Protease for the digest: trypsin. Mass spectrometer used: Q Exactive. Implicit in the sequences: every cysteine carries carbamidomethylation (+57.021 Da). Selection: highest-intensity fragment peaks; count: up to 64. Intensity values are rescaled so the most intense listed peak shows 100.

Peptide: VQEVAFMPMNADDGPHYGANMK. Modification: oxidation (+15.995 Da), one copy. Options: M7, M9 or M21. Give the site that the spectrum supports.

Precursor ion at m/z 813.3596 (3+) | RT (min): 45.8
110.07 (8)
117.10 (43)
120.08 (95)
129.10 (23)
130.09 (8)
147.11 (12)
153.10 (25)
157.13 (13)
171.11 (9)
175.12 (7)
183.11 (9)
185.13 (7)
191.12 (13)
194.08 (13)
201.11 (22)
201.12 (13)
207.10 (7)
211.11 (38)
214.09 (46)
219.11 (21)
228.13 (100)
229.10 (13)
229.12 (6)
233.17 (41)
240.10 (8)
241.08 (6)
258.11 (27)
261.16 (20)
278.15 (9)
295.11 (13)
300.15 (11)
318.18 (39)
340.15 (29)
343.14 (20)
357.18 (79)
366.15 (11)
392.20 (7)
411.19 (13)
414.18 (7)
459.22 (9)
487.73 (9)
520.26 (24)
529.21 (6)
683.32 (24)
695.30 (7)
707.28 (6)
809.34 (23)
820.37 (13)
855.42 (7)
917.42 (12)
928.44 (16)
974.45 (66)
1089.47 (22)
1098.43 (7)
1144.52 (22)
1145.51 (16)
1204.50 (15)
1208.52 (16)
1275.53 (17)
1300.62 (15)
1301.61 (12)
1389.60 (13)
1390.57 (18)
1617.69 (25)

The modified residue is M7: VQEVAFM[Oxidation]PMNADDGPHYGANMK. There is a fit between y15++ at 809.34 and y15 at 1617.69 and M7, and none between y15++ at 809.34 and y15 at 1617.69 and M9. Ion evidence (y5 at 520.26, y9 at 974.45 and y15 at 1617.69) fits M7, not M21.

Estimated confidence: high, 99%
What each peak is: 147.11 -> y1 | 278.15 -> y2 | 392.20 -> y3 | 520.26 -> y5 | 683.32 -> y6 | 820.37 -> y7 | 917.42 -> y8 | 459.22 -> y8++ | 974.45 -> y9 | 487.73 -> y9++ | 1089.47 -> y10 | 1204.50 -> y11 | 1275.53 -> y12 | 1389.60 -> y13 | 695.30 -> y13++ | 1617.69 -> y15 | 809.34 -> y15++ | 228.13 -> b2 | 357.18 -> b3 | 129.10 -> y1-H2O | 130.09 -> y1-NH3 | 211.11 -> b2-NH3 | 340.15 -> b3-NH3 | 1145.51 -> b10-H2O | 171.11 -> int. VA | 191.12 -> int. AF-CO | 201.11 -> int. PM-CO | 201.12 -> int. EV-CO | 219.11 -> int. AF | 229.10 -> int. PM | 229.12 -> int. EV | 240.10 -> int. QE-H2O | 258.11 -> int. QE | 295.11 -> int. FM[Oxidation] | 300.15 -> int. EVA | 318.18 -> int. VAF | 343.14 -> int. PMN | 366.15 -> int. AFM[Oxidation] | 414.18 -> int. PMNA | 529.21 -> int. PMNAD | 110.07 -> immonium H | 120.08 -> immonium F